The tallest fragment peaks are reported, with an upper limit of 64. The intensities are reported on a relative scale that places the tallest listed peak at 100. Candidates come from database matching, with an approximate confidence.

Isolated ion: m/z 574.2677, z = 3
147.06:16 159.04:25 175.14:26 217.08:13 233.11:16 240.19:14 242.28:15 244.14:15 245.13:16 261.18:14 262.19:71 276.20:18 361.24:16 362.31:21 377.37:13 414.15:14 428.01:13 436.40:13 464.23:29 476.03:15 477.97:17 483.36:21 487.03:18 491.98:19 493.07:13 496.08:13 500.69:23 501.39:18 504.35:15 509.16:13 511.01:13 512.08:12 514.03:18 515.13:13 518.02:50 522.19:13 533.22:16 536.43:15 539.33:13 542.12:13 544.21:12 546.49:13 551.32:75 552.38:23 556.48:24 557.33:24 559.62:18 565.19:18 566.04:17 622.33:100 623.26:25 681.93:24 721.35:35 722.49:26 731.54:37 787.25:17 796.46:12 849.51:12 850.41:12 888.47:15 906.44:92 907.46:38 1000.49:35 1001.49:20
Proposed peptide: WKSHSASSEVASSDSR - 99%
Chemical formula: C70H109N23O28
Calculated mass: 1719.7812 Da
Cleavages seen: 8 of 15
Observed mass: 1719.781 Da
Stretches of unproven order: W1-H4, S5-S8, S13-D14
Interpreted peaks: [(175.14, "y1"), (244.14, "y2-H2O"), (245.13, "y2-NH3"), (262.19, "y2"), (276.20, "y5^2+"), (436.40, "b8^2+"), (464.23, "y4"), (500.69, "b9^2+"), (533.22, "y5-H2O"), (539.33, "b4"), (551.32, "y5"), (552.38, "y5 isotope"), (622.33, "y6"), (623.26, "y6 isotope"), (721.35, "y7"), (1000.49, "b9"), (1001.49, "b9 isotope")]

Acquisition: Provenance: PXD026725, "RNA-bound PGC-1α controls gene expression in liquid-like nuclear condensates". Material from Mus musculus was analysed. Proteins were subjected to digestion with trypsin. Fragment tolerance: 0.5 m/z.